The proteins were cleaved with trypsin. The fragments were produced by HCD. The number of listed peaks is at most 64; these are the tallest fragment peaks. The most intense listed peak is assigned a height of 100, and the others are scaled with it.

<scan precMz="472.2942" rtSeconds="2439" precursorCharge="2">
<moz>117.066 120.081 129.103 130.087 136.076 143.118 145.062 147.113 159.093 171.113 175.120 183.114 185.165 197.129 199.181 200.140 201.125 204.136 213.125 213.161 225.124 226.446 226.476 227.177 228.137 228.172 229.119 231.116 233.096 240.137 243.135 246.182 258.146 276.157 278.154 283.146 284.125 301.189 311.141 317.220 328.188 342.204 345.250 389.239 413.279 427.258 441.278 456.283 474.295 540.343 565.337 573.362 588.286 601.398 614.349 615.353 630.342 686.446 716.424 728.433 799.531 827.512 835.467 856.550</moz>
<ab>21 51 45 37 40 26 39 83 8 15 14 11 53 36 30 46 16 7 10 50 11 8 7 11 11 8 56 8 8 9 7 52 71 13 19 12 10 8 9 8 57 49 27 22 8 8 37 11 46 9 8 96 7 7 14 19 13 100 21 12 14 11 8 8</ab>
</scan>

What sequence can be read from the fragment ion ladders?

A neutral mass of 942.574 Da follows from the precursor at m/z 472.2942 with charge 2+.

From a start of water plus a proton (19.018), the y ions read from the C-terminal end:
y1 147.113: +128.095 = K
y2 246.182: +99.069 = V
y3 345.250: +99.068 = V
y4 474.295: +129.045 = E
y5 573.362: +99.067 = V
y6 686.446: +113.084 = L/I
y7 799.531: +113.085 = L/I
y8 856.550: +57.019 = G
From the end of the y ladder to the whole peptide (MH+): 87.03 = S

b ions, from the N-terminus, starting at a proton (1.007):
b2 145.062: +144.055 = a gap that may be G + S (this step gives no order)
b3 258.146: +113.084 = L/I

SGLLVEVVK matches; calculated mass 942.575 Da. The mass differences alone cannot distinguish L from I.

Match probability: 99%
Marked peaks: 686.446 = y6; 573.362 = y5; 147.113 = y1; 258.146 = b3; 328.188 = VEV internal; 246.182 = y2; 342.204 = LVE internal; 474.295 = y4; 129.103 = y1-H2O; 145.062 = b2; 130.087 = y1-NH3; 345.250 = y3; 117.066 = a2; 799.531 = y7; 456.283 = y4-H2O; 240.137 = b3-H2O; 427.258 = VEVV internal; 856.550 = y8; 228.172 = y2-H2O